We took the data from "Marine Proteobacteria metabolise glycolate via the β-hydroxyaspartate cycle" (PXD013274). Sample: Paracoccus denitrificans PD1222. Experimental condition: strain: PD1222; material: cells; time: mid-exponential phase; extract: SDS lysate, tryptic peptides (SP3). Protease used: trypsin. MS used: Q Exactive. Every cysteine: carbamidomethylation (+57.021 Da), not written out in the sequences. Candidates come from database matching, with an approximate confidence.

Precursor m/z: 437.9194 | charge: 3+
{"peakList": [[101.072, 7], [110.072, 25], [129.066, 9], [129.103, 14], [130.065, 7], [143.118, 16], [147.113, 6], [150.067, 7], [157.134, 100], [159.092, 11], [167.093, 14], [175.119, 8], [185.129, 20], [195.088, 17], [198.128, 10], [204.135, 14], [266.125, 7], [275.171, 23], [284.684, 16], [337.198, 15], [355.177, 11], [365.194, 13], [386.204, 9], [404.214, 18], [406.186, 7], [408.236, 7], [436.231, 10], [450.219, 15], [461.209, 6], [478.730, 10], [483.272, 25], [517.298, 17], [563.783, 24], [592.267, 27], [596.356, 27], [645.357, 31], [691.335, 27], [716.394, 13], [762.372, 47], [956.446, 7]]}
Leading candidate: KPAWIAGALEAGK
How sure: 99%
Could also be: nothing close
Modifications: none; Chemical formula: C61H98N16O16; Calculated mass: 1310.7347 Da; Precursor error: +1.3 ppm; Explained intensity: 32%; Backbone bonds with an ion: 8 of 12; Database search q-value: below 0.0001; Source protein: Histone family protein nucleoid-structuring protein H-NS (Pden_3156, A1B6U3); Protein positions: 86-98; Organism: Paracoccus denitrificans; Measured neutral mass: 1310.736 Da; Stretches of unproven order: K1-W4, G7-A8
Fragment assignments:
- 129.103: y1-H2O
- 147.113: y1
- 159.092: imm. W
- 204.135: y2
- 275.171: y3
- 355.177: PAW internal
- 386.204: y4-H2O
- 404.214: y4
- 483.272: b4
- 517.298: y5
- 596.356: b5
- 645.357: y7
- 716.394: y8
Looks chimeric with: ALGLGHAVWCAR/3 at m/z 437.56, with y1 175.119, b2 185.129, y3 406.186, y4 592.267, y5 691.335, y6 762.372, y8 956.446